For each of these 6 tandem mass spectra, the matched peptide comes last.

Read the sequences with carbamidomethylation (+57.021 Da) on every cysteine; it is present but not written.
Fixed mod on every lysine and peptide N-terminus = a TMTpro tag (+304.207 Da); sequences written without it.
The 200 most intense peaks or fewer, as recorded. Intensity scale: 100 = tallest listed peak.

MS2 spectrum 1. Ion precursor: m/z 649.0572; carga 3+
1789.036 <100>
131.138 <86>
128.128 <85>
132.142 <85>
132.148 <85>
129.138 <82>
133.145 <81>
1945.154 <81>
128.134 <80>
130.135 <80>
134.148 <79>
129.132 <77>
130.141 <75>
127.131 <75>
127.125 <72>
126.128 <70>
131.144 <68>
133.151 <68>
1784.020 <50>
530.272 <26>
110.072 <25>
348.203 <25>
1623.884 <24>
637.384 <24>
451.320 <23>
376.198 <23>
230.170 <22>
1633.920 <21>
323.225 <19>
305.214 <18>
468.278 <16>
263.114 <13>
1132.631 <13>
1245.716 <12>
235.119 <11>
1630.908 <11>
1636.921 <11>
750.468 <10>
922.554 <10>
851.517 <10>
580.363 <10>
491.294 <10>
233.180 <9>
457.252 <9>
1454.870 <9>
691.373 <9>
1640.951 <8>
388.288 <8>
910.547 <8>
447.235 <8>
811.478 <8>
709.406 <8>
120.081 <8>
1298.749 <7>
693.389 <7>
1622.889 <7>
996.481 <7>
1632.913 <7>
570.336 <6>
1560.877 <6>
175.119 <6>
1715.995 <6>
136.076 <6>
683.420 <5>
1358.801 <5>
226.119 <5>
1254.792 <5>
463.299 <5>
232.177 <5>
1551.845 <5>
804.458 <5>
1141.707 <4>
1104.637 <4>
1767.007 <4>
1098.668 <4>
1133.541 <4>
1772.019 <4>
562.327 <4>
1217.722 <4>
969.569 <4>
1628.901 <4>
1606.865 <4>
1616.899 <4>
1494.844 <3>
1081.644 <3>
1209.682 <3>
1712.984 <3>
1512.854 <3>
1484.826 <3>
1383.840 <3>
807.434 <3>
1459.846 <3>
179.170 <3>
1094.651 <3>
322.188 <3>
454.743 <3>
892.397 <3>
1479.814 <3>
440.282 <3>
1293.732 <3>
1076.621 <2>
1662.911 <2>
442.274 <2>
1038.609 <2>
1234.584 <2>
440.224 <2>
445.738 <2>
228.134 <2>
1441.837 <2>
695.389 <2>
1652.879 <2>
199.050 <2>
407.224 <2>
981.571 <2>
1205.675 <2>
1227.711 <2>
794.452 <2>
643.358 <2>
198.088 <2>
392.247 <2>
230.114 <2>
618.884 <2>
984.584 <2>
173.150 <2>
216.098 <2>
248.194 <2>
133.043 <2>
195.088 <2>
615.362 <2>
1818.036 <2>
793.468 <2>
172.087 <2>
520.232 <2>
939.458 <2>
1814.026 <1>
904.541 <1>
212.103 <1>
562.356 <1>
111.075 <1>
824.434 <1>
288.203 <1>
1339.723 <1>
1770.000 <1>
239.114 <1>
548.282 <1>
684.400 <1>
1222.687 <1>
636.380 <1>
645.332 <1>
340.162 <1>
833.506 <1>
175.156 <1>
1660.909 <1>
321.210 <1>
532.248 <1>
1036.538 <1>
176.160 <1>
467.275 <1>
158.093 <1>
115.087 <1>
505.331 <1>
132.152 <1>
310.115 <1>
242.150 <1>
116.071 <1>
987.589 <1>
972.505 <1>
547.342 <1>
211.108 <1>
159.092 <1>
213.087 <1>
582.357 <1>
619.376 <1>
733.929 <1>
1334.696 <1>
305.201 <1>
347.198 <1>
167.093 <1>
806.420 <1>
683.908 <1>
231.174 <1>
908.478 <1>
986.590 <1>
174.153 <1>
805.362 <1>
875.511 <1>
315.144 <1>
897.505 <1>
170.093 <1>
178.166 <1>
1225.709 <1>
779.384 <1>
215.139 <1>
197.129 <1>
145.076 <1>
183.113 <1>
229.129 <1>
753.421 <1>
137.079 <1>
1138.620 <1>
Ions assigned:
  126.128 tag reporter
  127.125 tag reporter
  127.131 tag reporter
  128.128 tag reporter
  128.134 tag reporter
  129.132 tag reporter
  129.138 tag reporter
  130.135 tag reporter
  130.141 tag reporter
  131.138 tag reporter
  131.144 tag reporter
  132.142 tag reporter
  132.148 tag reporter
  132.152 tag reporter
  133.145 tag reporter
  133.151 tag reporter
  134.148 tag reporter
  159.092 Imm-W
  305.214 intact tag
  451.320 y1
  463.299 a1
  491.294 b1
  562.327 b2
  562.356 y2-18
  580.363 y2
  618.884 b5^2+
  683.420 y6-18^2+
  683.908 y6-17^2+
  691.373 b3
  709.406 y3
  804.458 b4
  1141.707 y4
  1254.792 y5
  1383.840 y6
  1454.870 y7
  1494.844 b7
  1945.154 precursor
First choice: WAELKEEK
Match probability: 0.90
Monoisotopic mass: 1944.1502 Da | Share of listed intensity explained: 63% | Protein match: Translation initiation factor IF-2, mitochondrial-like (LOC103053620, A0A9F2R223) | Observed mass: 1944.150 Da

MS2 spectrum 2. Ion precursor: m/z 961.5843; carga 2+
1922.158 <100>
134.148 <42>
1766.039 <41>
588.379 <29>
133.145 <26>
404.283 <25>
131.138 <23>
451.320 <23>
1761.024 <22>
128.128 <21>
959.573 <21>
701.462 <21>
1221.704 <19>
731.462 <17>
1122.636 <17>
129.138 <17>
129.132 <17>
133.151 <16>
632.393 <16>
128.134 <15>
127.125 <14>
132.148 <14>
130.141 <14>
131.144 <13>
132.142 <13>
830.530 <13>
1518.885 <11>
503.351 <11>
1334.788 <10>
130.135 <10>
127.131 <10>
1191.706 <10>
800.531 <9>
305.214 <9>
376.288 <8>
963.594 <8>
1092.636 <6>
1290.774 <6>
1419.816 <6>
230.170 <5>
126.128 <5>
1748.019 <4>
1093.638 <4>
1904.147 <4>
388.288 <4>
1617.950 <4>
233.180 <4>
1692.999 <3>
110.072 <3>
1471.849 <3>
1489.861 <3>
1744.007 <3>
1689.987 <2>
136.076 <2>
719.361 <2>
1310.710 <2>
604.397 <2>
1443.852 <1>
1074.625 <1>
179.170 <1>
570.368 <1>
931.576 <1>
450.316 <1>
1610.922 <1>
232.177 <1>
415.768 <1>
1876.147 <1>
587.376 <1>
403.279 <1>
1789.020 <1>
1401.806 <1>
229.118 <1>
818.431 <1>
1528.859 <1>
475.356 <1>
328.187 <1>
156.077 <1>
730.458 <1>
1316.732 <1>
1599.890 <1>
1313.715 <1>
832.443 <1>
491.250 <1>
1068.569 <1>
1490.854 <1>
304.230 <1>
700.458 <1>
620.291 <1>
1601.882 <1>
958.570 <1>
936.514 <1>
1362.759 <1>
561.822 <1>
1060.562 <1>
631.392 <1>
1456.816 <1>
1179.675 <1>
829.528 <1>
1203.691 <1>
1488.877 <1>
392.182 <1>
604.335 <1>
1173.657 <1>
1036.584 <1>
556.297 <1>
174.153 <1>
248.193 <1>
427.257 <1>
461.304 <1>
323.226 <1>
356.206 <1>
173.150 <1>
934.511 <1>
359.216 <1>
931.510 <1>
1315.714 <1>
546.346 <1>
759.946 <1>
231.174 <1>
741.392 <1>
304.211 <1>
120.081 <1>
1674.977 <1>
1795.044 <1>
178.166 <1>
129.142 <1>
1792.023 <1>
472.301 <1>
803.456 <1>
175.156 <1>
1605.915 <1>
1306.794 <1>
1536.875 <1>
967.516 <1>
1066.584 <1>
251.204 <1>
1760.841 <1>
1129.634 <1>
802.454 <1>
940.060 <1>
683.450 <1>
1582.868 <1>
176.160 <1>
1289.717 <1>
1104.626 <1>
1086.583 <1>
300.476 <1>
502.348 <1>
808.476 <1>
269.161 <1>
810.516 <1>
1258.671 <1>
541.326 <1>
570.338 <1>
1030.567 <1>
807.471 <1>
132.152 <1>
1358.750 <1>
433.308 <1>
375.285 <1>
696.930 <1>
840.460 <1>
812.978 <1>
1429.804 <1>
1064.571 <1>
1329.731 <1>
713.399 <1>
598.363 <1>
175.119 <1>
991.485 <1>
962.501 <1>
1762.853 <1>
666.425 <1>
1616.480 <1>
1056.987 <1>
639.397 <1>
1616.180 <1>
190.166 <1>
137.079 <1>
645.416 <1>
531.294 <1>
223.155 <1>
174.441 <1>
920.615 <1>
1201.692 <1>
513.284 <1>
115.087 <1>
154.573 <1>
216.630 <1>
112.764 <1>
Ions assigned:
  110.072 Imm-H
  126.128 tag reporter
  127.125 tag reporter
  127.131 tag reporter
  128.128 tag reporter
  128.134 tag reporter
  129.132 tag reporter
  129.138 tag reporter
  129.142 tag reporter
  130.135 tag reporter
  130.141 tag reporter
  131.138 tag reporter
  131.144 tag reporter
  132.142 tag reporter
  132.148 tag reporter
  132.152 tag reporter
  133.145 tag reporter
  133.151 tag reporter
  134.148 tag reporter
  136.076 Imm-Y
  137.079 Imm-Y M+1
  229.118 internal VE
  305.214 intact tag
  328.187 internal VEV
  376.288 a1
  392.182 internal VEY
  404.283 b1
  427.257 internal VEVV
  433.308 y1-18
  451.320 y1
  475.356 a2
  491.250 internal VVEY
  503.351 b2
  513.284 internal YVLH
  570.368 y2-18
  588.379 y2
  604.397 a3
  632.393 b3
  683.450 y3-18
  701.462 y3
  731.462 b4
  759.946 y10^2+
  800.531 y4
  830.530 b5
  931.576 a6
  959.573 b6
  963.594 y5
  1074.625 y6-18
  1092.636 y6
  1093.638 y6 M+1
  1104.626 b7-18
  1122.636 b7
  1191.706 y7
  1203.691 b8-18
  1221.704 b8
  1290.774 y8
  1306.794 a9
  1334.788 b9
  1401.806 y9-18
  1419.816 y9
  1443.852 a10
  1471.849 b10
  1518.885 y10
  1922.158 precursor
First choice: VVEVVEYVLHK
Match probability: 0.99
Monoisotopic mass: 1921.1534 Da | Share of listed intensity explained: 83% | Protein match: Alpha-2-HS-glycoprotein (AHSG, A0A9F2WAQ5) | Observed mass: 1921.154 Da

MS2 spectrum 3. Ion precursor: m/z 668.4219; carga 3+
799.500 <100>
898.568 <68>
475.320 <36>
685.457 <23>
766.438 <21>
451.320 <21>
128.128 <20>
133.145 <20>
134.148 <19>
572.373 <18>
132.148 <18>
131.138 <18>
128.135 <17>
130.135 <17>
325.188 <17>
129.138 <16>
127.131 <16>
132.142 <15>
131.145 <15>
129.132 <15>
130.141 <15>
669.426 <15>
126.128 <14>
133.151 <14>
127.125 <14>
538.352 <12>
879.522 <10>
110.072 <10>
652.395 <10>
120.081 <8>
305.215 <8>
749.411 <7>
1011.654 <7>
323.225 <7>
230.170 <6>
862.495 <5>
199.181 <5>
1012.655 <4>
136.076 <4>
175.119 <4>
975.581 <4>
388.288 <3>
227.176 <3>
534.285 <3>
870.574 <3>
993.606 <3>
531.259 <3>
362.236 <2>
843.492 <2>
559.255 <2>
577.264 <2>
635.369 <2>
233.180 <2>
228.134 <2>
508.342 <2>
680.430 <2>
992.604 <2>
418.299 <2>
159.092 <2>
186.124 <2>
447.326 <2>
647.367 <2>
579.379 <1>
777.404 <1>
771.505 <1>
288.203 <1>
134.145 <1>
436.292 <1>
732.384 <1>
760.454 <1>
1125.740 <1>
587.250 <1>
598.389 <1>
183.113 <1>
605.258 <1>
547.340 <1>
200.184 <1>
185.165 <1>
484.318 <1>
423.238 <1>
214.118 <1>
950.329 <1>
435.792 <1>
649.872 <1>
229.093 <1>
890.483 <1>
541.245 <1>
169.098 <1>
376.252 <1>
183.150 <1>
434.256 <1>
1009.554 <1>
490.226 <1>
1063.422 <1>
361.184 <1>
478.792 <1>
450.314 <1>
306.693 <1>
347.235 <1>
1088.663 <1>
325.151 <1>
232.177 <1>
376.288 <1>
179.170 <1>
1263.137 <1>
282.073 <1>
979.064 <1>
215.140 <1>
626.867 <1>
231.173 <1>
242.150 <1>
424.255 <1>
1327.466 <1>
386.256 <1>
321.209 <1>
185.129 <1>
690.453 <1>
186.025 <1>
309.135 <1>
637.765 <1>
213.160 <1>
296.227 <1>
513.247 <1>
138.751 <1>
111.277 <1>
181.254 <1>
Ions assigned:
  126.128 tag reporter
  127.125 tag reporter
  127.131 tag reporter
  128.128 tag reporter
  128.135 tag reporter
  129.132 tag reporter
  129.138 tag reporter
  130.135 tag reporter
  130.141 tag reporter
  131.138 tag reporter
  131.145 tag reporter
  132.142 tag reporter
  132.148 tag reporter
  133.145 tag reporter
  133.151 tag reporter
  134.145 tag reporter
  134.148 tag reporter
  185.165 internal VI-28
  186.124 internal NV-28
  199.181 internal IL-28
  200.184 internal IL-28 M+1
  213.160 internal VI
  214.118 internal NV
  227.176 internal IL
  228.134 internal LN
  229.093 internal NN
  305.215 intact tag
  325.188 internal PLN
  362.236 b1
  424.255 internal PLNV
  447.326 a2
  451.320 y1
  475.320 b2
  538.352 y2
  572.373 b3
  635.369 y3-17
  652.395 y3
  685.457 b4
  749.411 y4-17
  766.438 y4
  771.505 a5
  799.500 b5
  862.495 y5-17
  870.574 a6
  879.522 y5
  898.568 b6
  975.581 y6-17
  992.604 y6
  1011.654 b7
  1012.655 b7 M+1
  1088.663 y7-17
First choice: GLPLNVILLNNSK
Match probability: 0.99
Monoisotopic mass: 2002.2436 Da | Share of listed intensity explained: 83% | Protein match: Fucose-1-phosphate guanylyltransferase (FPGT, A0A9F2MZ86) | Observed mass: 2002.244 Da

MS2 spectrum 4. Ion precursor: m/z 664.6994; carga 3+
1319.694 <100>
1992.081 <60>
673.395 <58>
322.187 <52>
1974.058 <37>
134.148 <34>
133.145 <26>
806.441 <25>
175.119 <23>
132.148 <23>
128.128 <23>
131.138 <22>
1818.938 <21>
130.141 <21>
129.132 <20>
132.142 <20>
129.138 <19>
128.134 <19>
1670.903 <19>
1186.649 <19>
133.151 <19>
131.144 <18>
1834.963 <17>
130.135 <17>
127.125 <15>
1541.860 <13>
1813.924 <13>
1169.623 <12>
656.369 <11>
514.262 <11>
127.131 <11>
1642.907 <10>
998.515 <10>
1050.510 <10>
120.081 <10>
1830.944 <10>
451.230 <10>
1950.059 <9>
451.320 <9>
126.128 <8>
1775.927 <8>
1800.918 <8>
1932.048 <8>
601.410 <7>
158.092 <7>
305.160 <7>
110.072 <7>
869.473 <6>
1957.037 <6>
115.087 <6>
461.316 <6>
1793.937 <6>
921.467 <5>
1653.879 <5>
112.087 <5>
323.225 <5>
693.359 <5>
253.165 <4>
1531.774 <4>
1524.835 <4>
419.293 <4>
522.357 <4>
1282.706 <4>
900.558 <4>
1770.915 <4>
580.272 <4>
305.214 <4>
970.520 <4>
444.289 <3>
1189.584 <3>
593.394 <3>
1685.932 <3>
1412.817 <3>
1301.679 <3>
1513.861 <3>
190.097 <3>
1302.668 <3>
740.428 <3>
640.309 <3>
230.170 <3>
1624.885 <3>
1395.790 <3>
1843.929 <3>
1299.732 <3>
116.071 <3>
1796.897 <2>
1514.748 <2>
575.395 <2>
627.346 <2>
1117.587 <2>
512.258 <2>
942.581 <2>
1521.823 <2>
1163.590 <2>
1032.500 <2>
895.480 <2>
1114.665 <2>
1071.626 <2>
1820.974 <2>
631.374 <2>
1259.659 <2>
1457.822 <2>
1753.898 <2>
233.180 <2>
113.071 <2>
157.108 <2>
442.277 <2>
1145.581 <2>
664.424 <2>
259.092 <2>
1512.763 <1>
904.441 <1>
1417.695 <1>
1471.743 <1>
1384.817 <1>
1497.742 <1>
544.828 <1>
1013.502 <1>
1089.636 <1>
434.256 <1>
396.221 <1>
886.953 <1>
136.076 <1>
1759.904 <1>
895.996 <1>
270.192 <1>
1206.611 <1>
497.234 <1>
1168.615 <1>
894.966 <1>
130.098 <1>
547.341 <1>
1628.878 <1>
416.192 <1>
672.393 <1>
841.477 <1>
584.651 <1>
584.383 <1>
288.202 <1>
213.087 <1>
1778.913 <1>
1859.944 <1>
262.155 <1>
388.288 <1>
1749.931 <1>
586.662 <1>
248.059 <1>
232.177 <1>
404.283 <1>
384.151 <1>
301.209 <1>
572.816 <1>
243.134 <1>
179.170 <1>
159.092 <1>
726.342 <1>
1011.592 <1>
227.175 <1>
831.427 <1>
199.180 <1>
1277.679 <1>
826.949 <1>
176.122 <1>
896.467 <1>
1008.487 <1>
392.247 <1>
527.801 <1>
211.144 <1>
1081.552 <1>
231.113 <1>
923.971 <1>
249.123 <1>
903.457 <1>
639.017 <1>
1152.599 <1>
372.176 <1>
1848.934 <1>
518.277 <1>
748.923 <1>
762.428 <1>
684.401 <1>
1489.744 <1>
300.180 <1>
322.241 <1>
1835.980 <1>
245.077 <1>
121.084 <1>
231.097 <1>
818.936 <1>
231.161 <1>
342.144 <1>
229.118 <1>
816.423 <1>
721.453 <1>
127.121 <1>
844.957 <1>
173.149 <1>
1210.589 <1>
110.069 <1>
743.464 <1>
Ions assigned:
  112.087 Imm-R-17
  120.081 Imm-F
  121.084 Imm-F M+1
  126.128 tag reporter
  127.121 tag reporter
  127.125 tag reporter
  127.131 tag reporter
  128.128 tag reporter
  128.134 tag reporter
  129.132 tag reporter
  129.138 tag reporter
  130.135 tag reporter
  130.141 tag reporter
  131.138 tag reporter
  131.144 tag reporter
  132.142 tag reporter
  132.148 tag reporter
  133.145 tag reporter
  133.151 tag reporter
  134.148 tag reporter
  157.108 y1-18
  158.092 y1-17
  175.119 y1
  176.122 y1 M+1
  199.180 internal LI-28
  213.087 internal PD
  227.175 internal LI
  229.118 internal DL
  231.097 internal EE-28
  231.161 b1^2+
  243.134 internal IE
  245.077 internal ED
  259.092 internal EE
  270.192 internal LR
  305.160 y2-17
  305.214 intact tag
  322.187 y2
  372.176 internal IEE
  451.230 y3
  461.316 b1
  514.262 internal DLRE
  527.801 b6-17^2+
  580.272 y4
  656.369 b3-17
  673.395 b3
  693.359 y5
  726.342 internal PDLRED
  762.428 b10-18^2+
  806.441 y6
  826.949 b11-18^2+
  903.457 y7-18
  904.441 y7-17
  921.467 y7
  942.581 b5
  1032.500 y8-18
  1050.510 y8
  1071.626 b6
  1169.623 b7-17
  1186.649 b7
  1189.584 y9-17
  1206.611 y9
  1282.706 b8-17
  1299.732 b8
  1301.679 y10-18
  1319.694 y10
  1384.817 a9
  1395.790 b9-17
  1412.817 b9
  1417.695 y11-17
  1513.861 a10
  1514.748 y12-17
  1524.835 b10-17
  1531.774 y12
  1541.860 b10
  1642.907 a11
  1653.879 b11-17
  1670.903 b11
  1992.081 precursor
First choice: RPDLREDLIEEFR
Match probability: 0.99
Monoisotopic mass: 1991.0761 Da | Share of listed intensity explained: 71% | Protein match: Protein AMBP (LOC103065395, A0A9F2KWM5) | Observed mass: 1991.076 Da

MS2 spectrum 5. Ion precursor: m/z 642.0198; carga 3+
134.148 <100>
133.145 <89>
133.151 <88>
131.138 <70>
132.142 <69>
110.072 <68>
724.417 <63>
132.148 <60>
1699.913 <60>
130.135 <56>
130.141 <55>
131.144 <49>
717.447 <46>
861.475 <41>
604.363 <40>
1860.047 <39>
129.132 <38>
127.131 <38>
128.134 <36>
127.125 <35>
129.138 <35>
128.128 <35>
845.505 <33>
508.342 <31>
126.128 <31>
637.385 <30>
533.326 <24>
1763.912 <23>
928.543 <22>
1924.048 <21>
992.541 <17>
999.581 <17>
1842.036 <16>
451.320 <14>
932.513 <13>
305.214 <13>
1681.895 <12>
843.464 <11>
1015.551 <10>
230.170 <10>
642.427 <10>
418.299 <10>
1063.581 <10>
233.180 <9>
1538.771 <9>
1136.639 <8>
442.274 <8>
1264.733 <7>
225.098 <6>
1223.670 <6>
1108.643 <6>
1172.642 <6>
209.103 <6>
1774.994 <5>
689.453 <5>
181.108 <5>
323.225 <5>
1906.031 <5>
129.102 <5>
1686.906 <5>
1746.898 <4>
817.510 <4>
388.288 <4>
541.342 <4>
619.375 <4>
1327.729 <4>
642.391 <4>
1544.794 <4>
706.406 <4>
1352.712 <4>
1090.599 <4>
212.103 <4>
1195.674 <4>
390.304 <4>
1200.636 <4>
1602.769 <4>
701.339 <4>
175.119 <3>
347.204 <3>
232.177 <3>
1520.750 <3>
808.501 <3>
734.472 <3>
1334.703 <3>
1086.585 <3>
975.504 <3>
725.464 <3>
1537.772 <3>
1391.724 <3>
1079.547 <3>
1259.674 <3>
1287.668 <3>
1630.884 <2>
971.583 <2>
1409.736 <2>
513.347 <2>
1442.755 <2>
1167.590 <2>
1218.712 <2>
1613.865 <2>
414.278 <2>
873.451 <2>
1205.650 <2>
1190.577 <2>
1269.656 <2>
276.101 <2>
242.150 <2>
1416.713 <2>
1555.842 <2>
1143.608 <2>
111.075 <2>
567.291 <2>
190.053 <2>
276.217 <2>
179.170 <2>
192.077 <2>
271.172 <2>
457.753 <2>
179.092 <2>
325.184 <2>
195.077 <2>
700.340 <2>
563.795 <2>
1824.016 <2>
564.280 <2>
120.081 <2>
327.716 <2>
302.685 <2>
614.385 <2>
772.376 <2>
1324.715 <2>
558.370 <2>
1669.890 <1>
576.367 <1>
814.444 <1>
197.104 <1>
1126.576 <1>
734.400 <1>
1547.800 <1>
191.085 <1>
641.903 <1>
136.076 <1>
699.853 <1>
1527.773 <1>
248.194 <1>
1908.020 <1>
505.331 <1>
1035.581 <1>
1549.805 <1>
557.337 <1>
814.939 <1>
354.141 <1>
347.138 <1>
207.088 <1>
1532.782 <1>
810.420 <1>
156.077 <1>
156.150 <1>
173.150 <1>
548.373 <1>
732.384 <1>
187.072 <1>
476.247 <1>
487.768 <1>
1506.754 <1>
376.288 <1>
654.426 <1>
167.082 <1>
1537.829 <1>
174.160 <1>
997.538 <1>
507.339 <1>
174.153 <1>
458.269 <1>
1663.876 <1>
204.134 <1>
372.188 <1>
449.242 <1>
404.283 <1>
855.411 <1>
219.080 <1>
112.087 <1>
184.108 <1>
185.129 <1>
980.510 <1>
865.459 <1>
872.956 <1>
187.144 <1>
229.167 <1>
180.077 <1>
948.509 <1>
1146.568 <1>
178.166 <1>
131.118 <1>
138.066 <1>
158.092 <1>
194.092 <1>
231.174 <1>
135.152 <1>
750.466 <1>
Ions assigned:
  110.072 Imm-H
  111.075 Imm-H M+1
  126.128 tag reporter
  127.125 tag reporter
  127.131 tag reporter
  128.128 tag reporter
  128.134 tag reporter
  129.132 tag reporter
  129.138 tag reporter
  130.135 tag reporter
  130.141 tag reporter
  131.138 tag reporter
  131.144 tag reporter
  132.142 tag reporter
  132.148 tag reporter
  133.145 tag reporter
  133.151 tag reporter
  134.148 tag reporter
  135.152 tag reporter
  181.108 internal AH-28
  185.129 internal AL
  187.072 internal DA
  191.085 internal M[Oxidation]A-28
  197.104 internal HS-28
  207.088 internal HS-18
  209.103 internal AH
  219.080 internal M[Oxidation]A
  225.098 internal HS
  242.150 internal LQ
  276.101 internal QM[Oxidation]
  305.214 intact tag
  347.138 internal QM[Oxidation]A
  354.141 internal HSE
  390.304 a1
  418.299 b1
  451.320 y1
  457.753 y6-18^2+
  505.331 a2
  508.342 y2
  533.326 b2
  576.367 a3
  604.363 b3
  619.375 y3-18
  637.385 y3
  689.453 a4
  699.853 b10-18^2+
  700.340 b10-17^2+
  706.406 y4-18
  717.447 b4
  724.417 y4
  817.510 a5
  843.464 y5-18
  845.505 b5
  861.475 y5
  928.543 b6-64
  932.513 y6
  992.541 b6
  999.581 b7-64
  1015.551 y7-64
  1035.581 a7
  1063.581 b7
  1079.547 y7
  1136.639 b8-64
  1143.608 y8-64
  1172.642 a8
  1190.577 y8-17
  1200.636 b8
  1223.670 b9-64
  1259.674 a9
  1269.656 b9-18
  1287.668 b9
  1327.729 y10-64
  1352.712 b10-64
  1391.724 y10
  1409.736 b11-64
  1416.713 b10
  1442.755 y11-64
  1506.754 y11
  1924.048 precursor
First choice: LDALQM[Oxidation]AHSEGK
Match probability: 0.99
Monoisotopic mass: 1923.0381 Da | Share of listed intensity explained: 79% | Protein match: CAP-Gly domain-containing linker protein 1 isoform X1 (CLIP1, A0A9F5INY3) | Observed mass: 1923.038 Da

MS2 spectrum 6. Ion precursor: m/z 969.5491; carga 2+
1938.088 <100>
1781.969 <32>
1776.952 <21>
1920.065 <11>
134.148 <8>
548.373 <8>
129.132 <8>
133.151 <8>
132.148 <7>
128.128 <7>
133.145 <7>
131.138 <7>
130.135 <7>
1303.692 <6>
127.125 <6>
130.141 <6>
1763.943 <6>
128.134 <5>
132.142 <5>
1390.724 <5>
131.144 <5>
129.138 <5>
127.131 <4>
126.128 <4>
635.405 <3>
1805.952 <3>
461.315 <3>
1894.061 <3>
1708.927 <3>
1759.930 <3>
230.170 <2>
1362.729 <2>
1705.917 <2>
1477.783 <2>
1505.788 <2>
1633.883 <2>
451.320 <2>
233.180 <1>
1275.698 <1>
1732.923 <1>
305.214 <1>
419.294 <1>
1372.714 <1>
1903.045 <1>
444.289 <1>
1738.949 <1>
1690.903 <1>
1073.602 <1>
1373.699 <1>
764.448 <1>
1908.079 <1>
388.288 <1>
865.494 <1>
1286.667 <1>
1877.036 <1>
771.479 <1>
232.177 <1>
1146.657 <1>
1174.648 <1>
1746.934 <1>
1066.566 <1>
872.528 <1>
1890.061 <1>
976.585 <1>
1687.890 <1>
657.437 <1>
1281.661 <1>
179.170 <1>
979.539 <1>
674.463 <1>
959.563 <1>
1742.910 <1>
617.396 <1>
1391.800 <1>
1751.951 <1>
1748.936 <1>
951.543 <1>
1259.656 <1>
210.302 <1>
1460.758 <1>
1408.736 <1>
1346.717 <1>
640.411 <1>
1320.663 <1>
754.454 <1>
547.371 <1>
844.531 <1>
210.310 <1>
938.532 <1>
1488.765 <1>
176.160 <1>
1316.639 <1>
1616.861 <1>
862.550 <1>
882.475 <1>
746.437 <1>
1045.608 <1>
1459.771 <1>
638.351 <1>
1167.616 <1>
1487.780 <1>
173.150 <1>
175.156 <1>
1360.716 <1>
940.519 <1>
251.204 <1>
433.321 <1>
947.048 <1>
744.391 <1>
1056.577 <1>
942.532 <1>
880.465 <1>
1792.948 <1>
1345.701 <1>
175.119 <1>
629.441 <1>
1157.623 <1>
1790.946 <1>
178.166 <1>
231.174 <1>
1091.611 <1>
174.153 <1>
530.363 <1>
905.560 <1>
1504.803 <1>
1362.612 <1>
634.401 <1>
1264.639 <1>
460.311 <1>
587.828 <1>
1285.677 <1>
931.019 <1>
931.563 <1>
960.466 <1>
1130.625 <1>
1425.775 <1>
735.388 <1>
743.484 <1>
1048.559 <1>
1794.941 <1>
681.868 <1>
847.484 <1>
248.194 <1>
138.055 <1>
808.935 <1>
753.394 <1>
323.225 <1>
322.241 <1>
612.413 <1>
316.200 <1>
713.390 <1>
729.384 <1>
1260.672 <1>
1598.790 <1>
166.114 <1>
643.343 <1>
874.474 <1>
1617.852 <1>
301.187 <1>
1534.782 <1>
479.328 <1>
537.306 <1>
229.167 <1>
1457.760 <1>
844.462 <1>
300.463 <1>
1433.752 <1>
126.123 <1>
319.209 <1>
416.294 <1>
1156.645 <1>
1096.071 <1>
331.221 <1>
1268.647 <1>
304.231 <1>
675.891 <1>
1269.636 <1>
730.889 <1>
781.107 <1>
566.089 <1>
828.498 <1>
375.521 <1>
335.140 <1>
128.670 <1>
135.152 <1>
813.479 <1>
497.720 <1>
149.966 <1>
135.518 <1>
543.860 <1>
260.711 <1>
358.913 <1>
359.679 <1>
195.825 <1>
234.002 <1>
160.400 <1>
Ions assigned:
  126.123 tag reporter
  126.128 tag reporter
  127.125 tag reporter
  127.131 tag reporter
  128.128 tag reporter
  128.134 tag reporter
  129.132 tag reporter
  129.138 tag reporter
  130.135 tag reporter
  130.141 tag reporter
  131.138 tag reporter
  131.144 tag reporter
  132.142 tag reporter
  132.148 tag reporter
  133.145 tag reporter
  133.151 tag reporter
  134.148 tag reporter
  135.152 tag reporter
  305.214 intact tag
  433.321 a1
  451.320 y1
  461.315 b1
  530.363 y2-18
  537.306 b7^2+
  548.373 y2
  587.828 b8^2+
  617.396 y3-18
  629.441 a3
  635.405 y3
  640.411 b3-17
  643.343 b9-18^2+
  657.437 b3
  681.868 y10-18^2+
  735.388 b11-18^2+
  743.484 a4
  744.391 b11^2+
  746.437 y4-18
  754.454 b4-17
  764.448 y4
  771.479 b4
  844.531 a5
  847.484 y5-18
  865.494 y5
  872.528 b5
  931.563 a6
  942.532 b6-17
  959.563 b6
  979.539 y6
  1045.608 a7
  1048.559 y7-18
  1056.577 b7-17
  1066.566 y7
  1073.602 b7
  1146.657 a8
  1156.645 b8-18
  1157.623 b8-17
  1167.616 y8
  1174.648 b8
  1264.639 y9-17
  1275.698 a9
  1281.661 y9
  1285.677 b9-18
  1286.667 b9-17
  1303.692 b9
  1362.729 y10-18
  1372.714 b10-18
  1373.699 b10-17
  1390.724 b10
  1459.771 y11-18
  1460.758 y11-17
  1477.783 y11
  1487.780 b11
  1938.088 precursor
First choice: RPVNTSNTESPK
Match probability: 0.90
Monoisotopic mass: 1937.0827 Da | Share of listed intensity explained: 69% | Protein match: Calpastatin (CAST, A0A9F2R6E2) | Observed mass: 1937.084 Da

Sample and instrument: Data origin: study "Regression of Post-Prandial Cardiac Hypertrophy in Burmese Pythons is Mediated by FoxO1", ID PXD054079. Source organism: Python bivittatus. The study asks how post-prandial cardiac hypertrophy in Burmese pythons regresses during fasting after a meal. Python ventricular tissue from several feeding timepoints (2 pythons per timepoint, 2 preparations per ventricle) was profiled by TMT-based proteomics alongside transcriptomics, and FoxO1 function was tested in cultured cardiomyocytes treated with post-fed python plasma. Protein digestion was performed with trypsin. Instrument of acquisition: Q Exactive HF-X. Fragment peaks have been charge-reduced to 1+ wherever their charge could be determined.